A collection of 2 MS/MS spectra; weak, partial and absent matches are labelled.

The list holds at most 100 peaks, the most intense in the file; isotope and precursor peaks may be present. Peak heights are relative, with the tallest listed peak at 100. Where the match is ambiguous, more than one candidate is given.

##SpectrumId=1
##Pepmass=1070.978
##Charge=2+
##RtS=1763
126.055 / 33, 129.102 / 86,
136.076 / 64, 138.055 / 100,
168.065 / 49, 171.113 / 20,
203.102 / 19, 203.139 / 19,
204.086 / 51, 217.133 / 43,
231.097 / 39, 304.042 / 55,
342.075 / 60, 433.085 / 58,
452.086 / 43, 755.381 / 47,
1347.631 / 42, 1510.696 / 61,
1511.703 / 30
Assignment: TEEDGVYSLNYDGYNVFR (60%)
Peaks accounted for: 136.076: Imm-Y; 203.102: a2; 231.097: b2; 755.381: y6; 1347.631: y11; 1510.696: y12; 1511.703: y12 M+1

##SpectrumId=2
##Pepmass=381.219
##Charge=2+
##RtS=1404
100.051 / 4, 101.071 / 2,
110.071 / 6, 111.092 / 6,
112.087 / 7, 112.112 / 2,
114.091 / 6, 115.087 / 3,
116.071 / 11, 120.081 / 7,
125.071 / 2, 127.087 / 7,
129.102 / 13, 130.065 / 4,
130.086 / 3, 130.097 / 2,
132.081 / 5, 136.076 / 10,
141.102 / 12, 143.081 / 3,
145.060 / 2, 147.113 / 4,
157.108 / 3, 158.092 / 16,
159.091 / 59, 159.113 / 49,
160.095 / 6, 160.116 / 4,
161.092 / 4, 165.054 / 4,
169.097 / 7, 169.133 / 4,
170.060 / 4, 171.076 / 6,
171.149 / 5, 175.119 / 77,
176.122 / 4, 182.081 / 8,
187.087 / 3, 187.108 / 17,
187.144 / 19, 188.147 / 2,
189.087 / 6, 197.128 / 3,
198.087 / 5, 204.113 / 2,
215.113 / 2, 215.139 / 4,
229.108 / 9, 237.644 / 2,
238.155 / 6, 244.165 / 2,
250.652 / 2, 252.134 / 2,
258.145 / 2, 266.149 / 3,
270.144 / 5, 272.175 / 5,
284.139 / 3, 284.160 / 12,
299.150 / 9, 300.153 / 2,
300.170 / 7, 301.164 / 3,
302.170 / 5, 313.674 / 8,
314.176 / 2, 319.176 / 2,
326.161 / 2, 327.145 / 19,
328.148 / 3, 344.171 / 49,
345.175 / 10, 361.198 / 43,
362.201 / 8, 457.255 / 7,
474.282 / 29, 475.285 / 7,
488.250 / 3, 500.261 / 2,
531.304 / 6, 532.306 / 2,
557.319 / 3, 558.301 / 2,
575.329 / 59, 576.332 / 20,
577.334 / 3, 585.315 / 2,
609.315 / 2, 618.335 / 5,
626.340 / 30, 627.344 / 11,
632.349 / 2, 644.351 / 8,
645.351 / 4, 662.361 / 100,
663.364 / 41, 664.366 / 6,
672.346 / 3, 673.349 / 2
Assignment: VSTGKNR (45%)
Peaks accounted for: 112.087: Imm-R-17; 157.108: y1-18; 158.092: y1-17; 159.113: a2; 160.116: a2 M+1; 161.092: int ST-28; 169.097: b2-18; 171.076: int ST-18; 175.119: y1; 176.122: y1 M+1; 187.108: b2; 189.087: int ST; 237.644: y4^2; 270.144: b3-18; 300.170: int GKN; 457.255: y4-17; 474.282: y4; 475.285: y4 M+1; 557.319: y5-18; 558.301: y5-17; 575.329: y5; 576.332: y5 M+1; 577.334: y5 M+2; 644.351: y6-18; 645.351: y6-18 M+1; 662.361: y6; 663.364: y6 M+1; 664.366: y6 M+2

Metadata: The sample material stems from Equus caballus. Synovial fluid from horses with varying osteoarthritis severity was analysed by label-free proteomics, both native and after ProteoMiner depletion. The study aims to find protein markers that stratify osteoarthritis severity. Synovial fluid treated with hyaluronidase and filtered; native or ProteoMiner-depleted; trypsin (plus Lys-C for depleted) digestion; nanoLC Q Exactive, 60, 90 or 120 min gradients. The digesting enzyme was trypsin. Instrument used: Q Exactive.